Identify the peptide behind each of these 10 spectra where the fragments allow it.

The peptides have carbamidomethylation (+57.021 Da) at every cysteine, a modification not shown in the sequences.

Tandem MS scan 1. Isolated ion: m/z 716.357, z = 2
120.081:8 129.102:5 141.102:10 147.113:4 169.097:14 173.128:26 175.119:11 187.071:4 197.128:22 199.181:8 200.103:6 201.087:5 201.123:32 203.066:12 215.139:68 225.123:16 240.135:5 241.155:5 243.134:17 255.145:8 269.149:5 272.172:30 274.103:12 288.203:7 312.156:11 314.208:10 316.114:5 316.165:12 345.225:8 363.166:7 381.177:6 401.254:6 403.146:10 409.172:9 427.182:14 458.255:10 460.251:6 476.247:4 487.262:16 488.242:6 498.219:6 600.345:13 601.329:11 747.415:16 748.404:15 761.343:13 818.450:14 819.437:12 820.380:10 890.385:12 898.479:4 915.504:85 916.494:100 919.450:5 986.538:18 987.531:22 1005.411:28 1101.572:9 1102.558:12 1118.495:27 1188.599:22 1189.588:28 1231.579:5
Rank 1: ELSDAPAFISQPR picked at isotope +1, leaning / ELSDAPAFISQ[Deamidated]PR, doubtful
Either deamidation, or the instrument picked a heavier isotope.
Protein: Titin (TTN, Q8WZ42) | Position in protein: 34056-34068 | Precursor neutral mass: 1430.699 Da (M+1 peak)
Fragment annotation for the first candidate:
120.081 8 immonium F
129.102 5 ?
141.102 10 AP-CO internal
147.113 4 ?
169.097 14 AP internal
173.128 26 LS-CO internal
175.119 11 y(1)
187.071 4 DA internal
197.128 22 ?
199.181 8 ?
200.103 6 ?
201.087 5 ?
201.123 32 LS internal
203.066 12 SD internal
215.139 68 a(2)
225.123 16 b(2)-H2O
240.135 5 APA internal
241.155 5 ?
243.134 17 b(2)
255.145 8 y(2)-NH3
269.149 5 ?
272.172 30 y(2)
274.103 12 SDA internal
288.203 7 ?
312.156 11 b(3)-H2O
314.208 10 ?
316.114 5 ?
316.165 12 PAF internal
345.225 8 ?
363.166 7 ?
381.177 6 ?
401.254 6 ?
403.146 10 ?
409.172 9 ?
427.182 14 b(4)-H2O
458.255 10 y(8)²⁺
460.251 6 ?
476.247 4 FISQ internal
487.262 16 y(4)
488.242 6 ?
498.219 6 b(5)-H2O
600.345 13 y(5)
601.329 11 ?
747.415 16 y(6)
748.404 15 ?
761.343 13 ?
818.450 14 y(7)
819.437 12 ?
820.380 10 ?
890.385 12 ?
898.479 4 y(8)-NH3
915.504 85 y(8)
916.494 100 ?
919.450 5 ?
986.538 18 y(9)
987.531 22 ?
1005.411 28 ?
1101.572 9 y(10)
1102.558 12 ?
1118.495 27 ?
1188.599 22 y(11)
1189.588 28 ?
1231.579 5 ?

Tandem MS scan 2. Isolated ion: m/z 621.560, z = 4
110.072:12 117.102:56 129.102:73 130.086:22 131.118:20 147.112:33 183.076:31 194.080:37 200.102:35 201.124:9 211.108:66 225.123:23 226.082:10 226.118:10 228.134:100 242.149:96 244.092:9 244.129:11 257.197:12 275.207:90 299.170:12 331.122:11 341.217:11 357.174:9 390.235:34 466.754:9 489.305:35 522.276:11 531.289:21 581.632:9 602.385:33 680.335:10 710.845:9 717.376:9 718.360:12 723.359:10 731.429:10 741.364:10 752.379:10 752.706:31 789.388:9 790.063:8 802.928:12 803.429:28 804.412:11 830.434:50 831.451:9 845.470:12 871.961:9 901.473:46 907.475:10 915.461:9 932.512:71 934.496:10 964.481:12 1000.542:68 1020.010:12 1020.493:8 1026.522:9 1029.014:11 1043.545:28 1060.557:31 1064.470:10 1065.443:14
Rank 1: VQAQEN[Deamidated]AHGLSSSLQSNELVDKK, fairly confident / VQAQENAHGLSSSLQ[Deamidated]SNELVDKK, doubtful / VQAQ[Deamidated]ENAHGLSSSLQSNELVDKK, doubtful
The site of the modification is ambiguous.
Protein: Zinc finger CCHC domain-containing protein 7 (ZCCHC7, Q8N3Z6) | Position in protein: 110-132 | Precursor neutral mass: 2482.211 Da | Order not fixed by the main ion series: V1-Q2, N6-H8, G9-L14
Fragment annotation for the first candidate:
110.072 12 immonium H
117.102 56 ?
129.102 73 y(1)-H2O
130.086 22 y(1)-NH3
131.118 20 ?
147.112 33 y(1)
183.076 31 ?
194.080 37 ?
200.102 35 QA internal
201.124 9 LS internal
211.108 66 b(2)-NH3
225.123 23 ?
226.082 10 NE-H2O internal
226.118 10 ?
228.134 100 b(2)
242.149 96 LQ internal
244.092 9 NE internal
244.129 11 DK internal
257.197 12 y(2)-H2O
275.207 90 y(2)
299.170 12 b(3)
331.122 11 SNE internal
341.217 11 ?
357.174 9 NEL internal
390.235 34 y(3)
466.754 9 y(8)²⁺
489.305 35 y(4)
522.276 11 y(9)-NH3²⁺
531.289 21 ?
581.632 9 ?
602.385 33 y(5)
680.335 10 ?
710.845 9 ?
717.376 9 ?
718.360 12 ?
723.359 10 ?
731.429 10 y(6)
741.364 10 ?
752.379 10 ?
752.706 31 y(21)³⁺
789.388 9 ?
790.063 8 ?
802.928 12 y(15)²⁺
803.429 28 ?
804.412 11 ?
830.434 50 ?
831.451 9 ?
845.470 12 y(7)
871.961 9 ?
901.473 46 ?
907.475 10 ?
915.461 9 ?
932.512 71 y(8)
934.496 10 ?
964.481 12 y(18)²⁺
1000.542 68 ?
1020.010 12 y(19)-H2O²⁺
1020.493 8 y(19)-NH3²⁺
1026.522 9 ?
1029.014 11 y(19)²⁺
1043.545 28 y(9)-NH3
1060.557 31 y(9)
1064.470 10 ?
1065.443 14 ?

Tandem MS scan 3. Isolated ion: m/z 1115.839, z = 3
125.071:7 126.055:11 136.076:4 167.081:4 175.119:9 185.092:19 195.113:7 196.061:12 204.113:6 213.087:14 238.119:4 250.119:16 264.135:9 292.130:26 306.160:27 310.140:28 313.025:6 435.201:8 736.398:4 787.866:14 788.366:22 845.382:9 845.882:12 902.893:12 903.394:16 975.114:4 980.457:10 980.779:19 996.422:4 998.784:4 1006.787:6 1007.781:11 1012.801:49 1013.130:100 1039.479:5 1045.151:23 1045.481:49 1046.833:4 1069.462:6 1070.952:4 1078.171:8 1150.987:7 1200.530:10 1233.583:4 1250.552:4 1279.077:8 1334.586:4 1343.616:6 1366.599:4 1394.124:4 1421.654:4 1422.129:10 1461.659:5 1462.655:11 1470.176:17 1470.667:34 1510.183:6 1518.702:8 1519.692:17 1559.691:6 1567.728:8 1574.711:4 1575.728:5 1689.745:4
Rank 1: DPPPPGTQGVVYFADDDNTYSRELFEEMR, fairly confident
Protein: Galactosylgalactosylxylosylprotein 3-beta-glucuronosyltransferase 3 (B3GAT3, O94766) | Position in protein: 180-208 | Precursor neutral mass: 3344.495 Da | Order not fixed by the main ion series: D1-P2, G6-V10, F13-D15, N18-E26
Fragment annotation:
125.071 7 ?
126.055 11 ?
136.076 4 immonium Y
167.081 4 ?
175.119 9 y(1)
185.092 19 a(2)
195.113 7 ?
196.061 12 ?
204.113 6 ?
213.087 14 b(2)
238.119 4 ?
250.119 16 ?
264.135 9 ?
292.130 26 b(3)-H2O
306.160 27 y(2)
310.140 28 b(3)
313.025 6 ?
435.201 8 y(3)
736.398 4 ?
787.866 14 y(12)²⁺
788.366 22 y(12)²⁺ isotope
845.382 9 y(13)²⁺
845.882 12 y(13)²⁺ isotope
902.893 12 y(14)²⁺
903.394 16 y(14)²⁺ isotope
975.114 4 ?
980.457 10 ?
980.779 19 ?
996.422 4 ?
998.784 4 ?
1006.787 6 ?
1007.781 11 ?
1012.801 49 y(26)³⁺
1013.130 100 y(26)³⁺ isotope
1039.479 5 ?
1045.151 23 y(27)³⁺
1045.481 49 y(27)³⁺ isotope
1046.833 4 ?
1069.462 6 y(17)²⁺
1070.952 4 ?
1078.171 8 ?
1150.987 7 y(18)²⁺
1200.530 10 y(19)²⁺
1233.583 4 ?
1250.552 4 ?
1279.077 8 ?
1334.586 4 ?
1343.616 6 ?
1366.599 4 ?
1394.124 4 ?
1421.654 4 y(24)²⁺
1422.129 10 ?
1461.659 5 y(25)-NH3²⁺
1462.655 11 ?
1470.176 17 y(25)²⁺
1470.667 34 y(25)²⁺ isotope
1510.183 6 y(26)-NH3²⁺
1518.702 8 y(26)²⁺
1519.692 17 ?
1559.691 6 ?
1567.728 8 ?
1574.711 4 y(12)
1575.728 5 ?
1689.745 4 y(13)

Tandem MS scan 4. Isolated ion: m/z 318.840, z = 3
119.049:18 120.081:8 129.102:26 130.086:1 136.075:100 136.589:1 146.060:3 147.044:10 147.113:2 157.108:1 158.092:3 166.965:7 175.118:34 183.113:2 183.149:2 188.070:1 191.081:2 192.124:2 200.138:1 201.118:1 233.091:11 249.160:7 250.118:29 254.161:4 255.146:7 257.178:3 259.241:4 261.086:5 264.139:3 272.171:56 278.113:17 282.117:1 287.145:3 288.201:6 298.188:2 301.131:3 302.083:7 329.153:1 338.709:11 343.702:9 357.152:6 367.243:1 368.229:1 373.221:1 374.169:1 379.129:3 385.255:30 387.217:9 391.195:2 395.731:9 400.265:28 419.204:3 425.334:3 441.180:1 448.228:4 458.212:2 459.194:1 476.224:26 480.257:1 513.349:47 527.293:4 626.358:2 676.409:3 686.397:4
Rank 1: YNYLKPR picked at isotope +1, fairly confident
Protein: ATP synthase F(0) complex subunit e, mitochondrial (ATP5ME, P56385) | Position in protein: 30-36 | Precursor neutral mass: 953.498 Da (M+1 peak) | Order not fixed by the main ion series: none
Fragment annotation:
119.049 18 ?
120.081 8 ?
129.102 26 ?
130.086 1 ?
136.075 100 immonium Y
136.589 1 y(2)²⁺
146.060 3 ?
147.044 10 ?
147.113 2 ?
157.108 1 y(1)-H2O
158.092 3 y(1)-NH3
166.965 7 ?
175.118 34 y(1)
183.113 2 ?
183.149 2 ?
188.070 1 ?
191.081 2 ?
192.124 2 y(3)-NH3²⁺
200.138 1 ?
201.118 1 ?
233.091 11 ?
249.160 7 ?
250.118 29 a(2)
254.161 4 y(2)-H2O
255.146 7 y(2)-NH3
257.178 3 y(4)²⁺
259.241 4 ?
261.086 5 b(2)-NH3
264.139 3 ?
272.171 56 y(2)
278.113 17 b(2)
282.117 1 ?
287.145 3 ?
288.201 6 ?
298.188 2 ?
301.131 3 ?
302.083 7 ?
329.153 1 ?
338.709 11 y(5)²⁺
343.702 9 ?
357.152 6 ?
367.243 1 ?
368.229 1 ?
373.221 1 ?
374.169 1 ?
379.129 3 ?
385.255 30 ?
387.217 9 y(6)-NH3²⁺
391.195 2 NYL internal
395.731 9 y(6)²⁺
400.265 28 y(3)
419.204 3 ?
425.334 3 ?
441.180 1 ?
448.228 4 ?
458.212 2 ?
459.194 1 ?
476.224 26 ?
480.257 1 ?
513.349 47 y(4)
527.293 4 ?
626.358 2 ?
676.409 3 y(5)
686.397 4 ?

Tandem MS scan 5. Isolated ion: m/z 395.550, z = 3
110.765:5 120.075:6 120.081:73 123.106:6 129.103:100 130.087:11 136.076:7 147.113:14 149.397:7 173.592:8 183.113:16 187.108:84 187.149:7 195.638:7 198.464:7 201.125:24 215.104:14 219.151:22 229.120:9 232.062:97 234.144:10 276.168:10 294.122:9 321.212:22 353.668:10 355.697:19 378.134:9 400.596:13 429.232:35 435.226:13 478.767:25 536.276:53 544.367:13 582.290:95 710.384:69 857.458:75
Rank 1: IDVFKFNSSK, confident
Protein: Merlin (NF2, P35240) | Position in protein: 280-289 | Precursor neutral mass: 1183.628 Da | Order not fixed by the main ion series: N7-S8
Fragment annotation:
110.765 5 ?
120.075 6 ?
120.081 73 immonium F
123.106 6 ?
129.103 100 y(1)-H2O
130.087 11 y(1)-NH3
136.076 7 ?
147.113 14 y(1)
149.397 7 ?
173.592 8 ?
183.113 16 ?
187.108 84 DV-CO internal
187.149 7 ?
195.638 7 ?
198.464 7 ?
201.125 24 a(2)
215.104 14 DV internal
219.151 22 ?
229.120 9 b(2)
232.062 97 ?
234.144 10 y(2)
276.168 10 ?
294.122 9 ?
321.212 22 ?
353.668 10 ?
355.697 19 y(6)²⁺
378.134 9 ?
400.596 13 ?
429.232 35 y(7)²⁺
435.226 13 y(4)
478.767 25 y(8)²⁺
536.276 53 y(9)²⁺
544.367 13 ?
582.290 95 y(5)
710.384 69 y(6)
857.458 75 y(7)

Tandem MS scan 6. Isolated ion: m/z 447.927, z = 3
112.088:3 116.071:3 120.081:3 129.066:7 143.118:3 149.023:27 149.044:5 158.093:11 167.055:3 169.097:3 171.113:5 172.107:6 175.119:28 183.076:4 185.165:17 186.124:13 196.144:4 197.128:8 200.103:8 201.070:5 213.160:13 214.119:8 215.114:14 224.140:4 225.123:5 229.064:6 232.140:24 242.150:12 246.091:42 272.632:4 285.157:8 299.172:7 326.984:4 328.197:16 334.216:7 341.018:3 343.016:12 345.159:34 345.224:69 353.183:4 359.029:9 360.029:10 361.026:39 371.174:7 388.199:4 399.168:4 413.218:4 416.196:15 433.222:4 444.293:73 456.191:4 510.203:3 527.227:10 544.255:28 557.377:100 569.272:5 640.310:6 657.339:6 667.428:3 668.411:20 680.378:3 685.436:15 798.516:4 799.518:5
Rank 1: MNVAQLQLVLGR, confident
Protein: G-protein-signaling modulator 1 (GPSM1, Q86YR5) | Position in protein: 373-384 | Precursor neutral mass: 1340.759 Da | Order not fixed by the main ion series: M1-N2
Fragment annotation:
112.088 3 immonium R-NH3
116.071 3 ?
120.081 3 ?
129.066 7 ?
143.118 3 VA-CO internal
149.023 27 ?
149.044 5 ?
158.093 11 y(1)-NH3
167.055 3 ?
169.097 3 ?
171.113 5 VA internal
172.107 6 AQ-CO internal
175.119 28 y(1)
183.076 4 ?
185.165 17 LV-CO internal
186.124 13 NV-CO internal
196.144 4 ?
197.128 8 ?
200.103 8 AQ internal
201.070 5 ?
213.160 13 LV internal
214.119 8 NV internal
215.114 14 y(2)-NH3
224.140 4 ?
225.123 5 ?
229.064 6 b(2)-NH3
232.140 24 y(2)
242.150 12 QL internal
246.091 42 b(2)
272.632 4 ?
285.157 8 NVA internal
299.172 7 VAQ internal
326.984 4 ?
328.197 16 y(3)-NH3
334.216 7 ?
341.018 3 ?
343.016 12 ?
345.159 34 b(3)
345.224 69 y(3)
353.183 4 ?
359.029 9 ?
360.029 10 ?
361.026 39 ?
371.174 7 ?
388.199 4 a(4)
399.168 4 b(4)-NH3
413.218 4 NVAQ internal
416.196 15 b(4)
433.222 4 ?
444.293 73 y(4)
456.191 4 ?
510.203 3 ?
527.227 10 b(5)-NH3
544.255 28 b(5)
557.377 100 y(5)
569.272 5 ?
640.310 6 b(6)-NH3
657.339 6 b(6)
667.428 3 ?
668.411 20 y(6)-NH3
680.378 3 ?
685.436 15 y(6)
798.516 4 y(7)
799.518 5 ?

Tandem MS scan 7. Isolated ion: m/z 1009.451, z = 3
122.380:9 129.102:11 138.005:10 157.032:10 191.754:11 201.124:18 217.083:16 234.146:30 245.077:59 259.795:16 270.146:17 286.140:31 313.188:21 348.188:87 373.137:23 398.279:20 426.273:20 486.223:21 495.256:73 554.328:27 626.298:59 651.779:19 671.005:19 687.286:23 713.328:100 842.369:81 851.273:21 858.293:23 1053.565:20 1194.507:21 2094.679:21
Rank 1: AALGLQDSDDEDAAVDIDEQIESMFNSK, fairly confident
Protein: Probable ATP-dependent RNA helicase DDX46 (DDX46, Q7L014) | Position in protein: 797-824 | Precursor neutral mass: 3025.331 Da | Order not fixed by the main ion series: A1-G4, D7-I21, S27-K28
Fragment annotation:
122.380 9 ?
129.102 11 y(1)-H2O
138.005 10 ?
157.032 10 ?
191.754 11 ?
201.124 18 ?
217.083 16 ES internal
234.146 30 y(2)
245.077 59 DE internal
259.795 16 ?
270.146 17 ?
286.140 31 AVD internal
313.188 21 b(4)
348.188 87 y(3)
373.137 23 DEQ internal
398.279 20 a(5)
426.273 20 b(5)
486.223 21 IDEQ internal
495.256 73 y(4)
554.328 27 b(6)
626.298 59 y(5)
651.779 19 ?
671.005 19 ?
687.286 23 ?
713.328 100 y(6)
842.369 81 y(7)
851.273 21 ?
858.293 23 ?
1053.565 20 ?
1194.507 21 ?
2094.679 21 ?

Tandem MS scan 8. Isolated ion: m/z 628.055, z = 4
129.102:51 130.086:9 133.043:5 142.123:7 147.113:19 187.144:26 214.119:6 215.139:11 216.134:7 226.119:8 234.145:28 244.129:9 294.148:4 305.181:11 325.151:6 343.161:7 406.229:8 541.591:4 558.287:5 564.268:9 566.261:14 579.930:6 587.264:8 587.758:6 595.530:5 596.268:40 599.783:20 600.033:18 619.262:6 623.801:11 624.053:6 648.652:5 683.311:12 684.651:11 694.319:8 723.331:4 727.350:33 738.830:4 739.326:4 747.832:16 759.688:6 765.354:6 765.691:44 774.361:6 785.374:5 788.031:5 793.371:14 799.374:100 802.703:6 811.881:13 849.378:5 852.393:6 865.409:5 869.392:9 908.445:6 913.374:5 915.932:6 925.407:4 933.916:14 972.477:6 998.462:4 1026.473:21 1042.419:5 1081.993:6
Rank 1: ITDKGKEDKENRDQSAQCTASK, confident
Protein: E3 ubiquitin-protein ligase HUWE1 (HUWE1, Q7Z6Z7) | Position in protein: 2704-2725 | Precursor neutral mass: 2508.191 Da | Order not fixed by the main ion series: G5-K6, N11-Q14
Fragment annotation:
129.102 51 y(1)-H2O
130.086 9 y(1)-NH3
133.043 5 immonium C(cam)
142.123 7 ?
147.113 19 y(1)
187.144 26 a(2)
214.119 6 ?
215.139 11 b(2)
216.134 7 y(2)-H2O
226.119 8 ?
234.145 28 y(2)
244.129 9 DK internal
294.148 4 ?
305.181 11 y(3)
325.151 6 ?
343.161 7 ?
406.229 8 y(4)
541.591 4 y(14)³⁺
558.287 5 ?
564.268 9 ?
566.261 14 y(5)
579.930 6 y(15)³⁺
587.264 8 ?
587.758 6 ?
595.530 5 ?
596.268 40 ?
599.783 20 y(21)⁴⁺
600.033 18 y(21)⁴⁺ isotope
619.262 6 ?
623.801 11 precursor-NH3⁴⁺
624.053 6 precursor-NH3⁴⁺ isotope
648.652 5 b(17)³⁺
683.311 12 y(12)²⁺
684.651 11 y(18)³⁺
694.319 8 y(6)
723.331 4 ?
727.350 33 y(19)³⁺
738.830 4 y(13)-H2O²⁺
739.326 4 y(13)-NH3²⁺
747.832 16 y(13)²⁺
759.688 6 ?
765.354 6 y(7)
765.691 44 y(20)³⁺
774.361 6 ?
785.374 5 ?
788.031 5 ?
793.371 14 ?
799.374 100 y(21)³⁺
802.703 6 ?
811.881 13 y(14)²⁺
849.378 5 ?
852.393 6 y(8)
865.409 5 ?
869.392 9 y(15)²⁺
908.445 6 b(16)²⁺
913.374 5 ?
915.932 6 ?
925.407 4 y(16)-NH3²⁺
933.916 14 y(16)²⁺
972.477 6 b(17)²⁺
998.462 4 ?
1026.473 21 y(18)²⁺
1042.419 5 ?
1081.993 6 ?

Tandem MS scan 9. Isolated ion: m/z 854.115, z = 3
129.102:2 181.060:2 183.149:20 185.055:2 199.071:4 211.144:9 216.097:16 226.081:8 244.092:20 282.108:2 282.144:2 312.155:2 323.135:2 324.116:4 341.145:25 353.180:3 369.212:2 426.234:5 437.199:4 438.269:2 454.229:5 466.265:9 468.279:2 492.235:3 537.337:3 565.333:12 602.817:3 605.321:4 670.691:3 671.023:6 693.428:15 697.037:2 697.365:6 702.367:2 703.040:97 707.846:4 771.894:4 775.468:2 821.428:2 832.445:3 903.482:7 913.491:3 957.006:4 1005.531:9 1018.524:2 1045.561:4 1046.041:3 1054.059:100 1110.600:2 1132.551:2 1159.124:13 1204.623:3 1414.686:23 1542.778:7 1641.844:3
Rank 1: NEPIPPSALVKPNANDAQVLMWR, confident
Protein: Protein FAM78A (FAM78A, Q5JUQ0) | Position in protein: 246-268 | Precursor neutral mass: 2559.323 Da | Order not fixed by the main ion series: N1-E2, A8-L9, P12-A14, N15-D16, Q18-V19, M21-R23
Fragment annotation:
129.102 2 ?
181.060 2 ?
183.149 20 PI-CO internal
185.055 2 ?
199.071 4 ?
211.144 9 PI internal
216.097 16 a(2)
226.081 8 b(2)-H2O
244.092 20 b(2)
282.108 2 ?
282.144 2 PPS internal
312.155 2 ?
323.135 2 b(3)-H2O
324.116 4 b(3)-NH3
341.145 25 b(3)
353.180 3 PPSA internal
369.212 2 PSAL internal
426.234 5 a(4)
437.199 4 b(4)-NH3
438.269 2 ?
454.229 5 b(4)
466.265 9 PPSAL internal
468.279 2 PSALV internal
492.235 3 y(3)
537.337 3 ?
565.333 12 PPSALV internal
602.817 3 ?
605.321 4 y(4)
670.691 3 ?
671.023 6 ?
693.428 15 ?
697.037 2 ?
697.365 6 ?
702.367 2 ?
703.040 97 ?
707.846 4 y(12)²⁺
771.894 4 y(13)²⁺
775.468 2 ?
821.428 2 y(14)²⁺
832.445 3 y(6)
903.482 7 y(7)
913.491 3 y(16)²⁺
957.006 4 y(17)²⁺
1005.531 9 y(18)²⁺
1018.524 2 ?
1045.561 4 ?
1046.041 3 ?
1054.059 100 y(19)²⁺
1110.600 2 y(20)²⁺
1132.551 2 y(9)
1159.124 13 y(21)²⁺
1204.623 3 ?
1414.686 23 y(12)
1542.778 7 y(13)
1641.844 3 y(14)

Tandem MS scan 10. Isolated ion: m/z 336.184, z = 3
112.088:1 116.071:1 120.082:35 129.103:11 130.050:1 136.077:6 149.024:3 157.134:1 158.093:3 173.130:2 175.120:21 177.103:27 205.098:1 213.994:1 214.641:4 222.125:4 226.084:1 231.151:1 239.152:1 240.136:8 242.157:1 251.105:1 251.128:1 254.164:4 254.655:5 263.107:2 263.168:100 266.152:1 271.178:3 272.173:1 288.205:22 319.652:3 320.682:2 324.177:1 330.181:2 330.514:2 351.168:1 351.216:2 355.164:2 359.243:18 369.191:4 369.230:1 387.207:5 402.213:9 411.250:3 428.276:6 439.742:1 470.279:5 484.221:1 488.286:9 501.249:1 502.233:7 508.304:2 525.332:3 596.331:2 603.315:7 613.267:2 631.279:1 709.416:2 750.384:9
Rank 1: QKFDEALR, confident
Protein: Phosphatidylinositol 4,5-bisphosphate 3-kinase catalytic subunit beta isoform (PIK3CB, P42338) | Position in protein: 1043-1050 | Precursor neutral mass: 1005.530 Da | Order not fixed by the main ion series: none
Fragment annotation:
112.088 1 immonium R-NH3
116.071 1 ?
120.082 35 immonium F
129.103 11 ?
130.050 1 ?
136.077 6 ?
149.024 3 ?
157.134 1 ?
158.093 3 y(1)-NH3
173.130 2 ?
175.120 21 y(1)
177.103 27 ?
205.098 1 ?
213.994 1 ?
214.641 4 ?
222.125 4 ?
226.084 1 ?
231.151 1 ?
239.152 1 b(2)-H2O
240.136 8 b(2)-NH3
242.157 1 ?
251.105 1 ?
251.128 1 b(4)-H2O²⁺
254.164 4 ?
254.655 5 ?
263.107 2 FD internal
263.168 100 ?
266.152 1 ?
271.178 3 y(2)-NH3
272.173 1 ?
288.205 22 y(2)
319.652 3 ?
320.682 2 ?
324.177 1 ?
330.181 2 precursor-H2O³⁺
330.514 2 precursor-H2O³⁺ isotope
351.168 1 b(6)-H2O²⁺
351.216 2 ?
355.164 2 ?
359.243 18 y(3)
369.191 4 ?
369.230 1 ?
387.207 5 b(3)-NH3
402.213 9 ?
411.250 3 ?
428.276 6 ?
439.742 1 y(7)²⁺
470.279 5 y(4)-H2O
484.221 1 ?
488.286 9 y(4)
501.249 1 b(4)-H2O
502.233 7 b(4)-NH3
508.304 2 ?
525.332 3 ?
596.331 2 ?
603.315 7 y(5)
613.267 2 ?
631.279 1 b(5)-NH3
709.416 2 ?
750.384 9 y(6)

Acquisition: Origin (species): Homo sapiens. Digestion: trypsin. Fragmented by HCD.